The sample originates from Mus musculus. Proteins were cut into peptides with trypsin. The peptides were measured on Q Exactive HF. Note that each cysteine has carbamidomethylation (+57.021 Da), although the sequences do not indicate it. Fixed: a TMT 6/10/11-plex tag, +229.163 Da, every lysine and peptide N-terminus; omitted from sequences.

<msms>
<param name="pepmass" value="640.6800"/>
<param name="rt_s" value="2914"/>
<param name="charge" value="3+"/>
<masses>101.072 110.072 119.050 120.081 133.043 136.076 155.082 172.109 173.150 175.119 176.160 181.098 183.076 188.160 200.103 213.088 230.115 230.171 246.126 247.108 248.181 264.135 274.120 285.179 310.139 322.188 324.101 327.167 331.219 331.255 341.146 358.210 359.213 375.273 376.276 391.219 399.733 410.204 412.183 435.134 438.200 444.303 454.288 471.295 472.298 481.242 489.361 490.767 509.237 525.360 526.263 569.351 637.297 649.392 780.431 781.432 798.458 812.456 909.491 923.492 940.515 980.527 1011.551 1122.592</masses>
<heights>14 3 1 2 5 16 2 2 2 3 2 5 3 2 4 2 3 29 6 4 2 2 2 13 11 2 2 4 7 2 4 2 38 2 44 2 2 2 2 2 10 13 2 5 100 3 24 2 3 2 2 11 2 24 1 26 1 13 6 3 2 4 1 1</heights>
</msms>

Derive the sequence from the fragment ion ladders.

The neutral mass calculated from the precursor m/z 640.6800 and charge 3+ is 1919.018 Da.

We read the y series from the C-terminus, starting from water plus a proton (19.018):
y1 376.276: +357.258 = K(+229.16)
y2 489.361: +113.085 = L/I
y3 649.392: +160.031 = C(+57.02)
y4 812.456: +163.064 = Y
y5 940.515: +128.059 = Q
y6 1011.551: +71.036 = A
From the final y ion to the whole peptide (MH+): 908.47 = a gap of unknown composition

b ladder, starting at 1.007 for a proton, read from the N-terminus:
b1 359.213: +358.206 = E with the terminal +229.16
b2 472.298: +113.085 = L/I
b3 569.351: +97.053 = P
b5 781.432: +212.081 = a gap consistent with D + P
b6 909.491: +128.059 = Q
b7 980.527: +71.036 = A

That gives ELP<gap 212.081>QAQYCLK; these steps do not settle the rest. Any L could be I.

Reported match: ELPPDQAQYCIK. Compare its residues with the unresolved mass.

PD accounts for the 212.081 gap (calc. 212.080).
Whole peptide: calculated 1919.023 Da, measured 1919.018.

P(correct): 90%
Interpreted peaks: 101.072 immonium Q, 133.043 immonium C(cam), 136.076 immonium Y, 172.109 int(QA-CO), 200.103 int(QA), 213.088 int(PD), 230.171 tag ion, 310.139 int(PPD), 324.101 int(YC), 331.219 a1, 341.146 int(PDQ), 359.213 b1, 376.276 y1, 412.183 int(PDQA), 438.200 int(PPDQ), 444.303 a2, 454.288 b2-H2O, 472.298 b2, 489.361 y2, 509.237 int(PPDQA), 569.351 b3, 637.297 int(PPDQAQ), 649.392 y3, 781.432 b5, 812.456 y4, 909.491 b6, 923.492 y5-NH3, 940.515 y5, 980.527 b7, 1011.551 y6, 1122.592 y7-NH3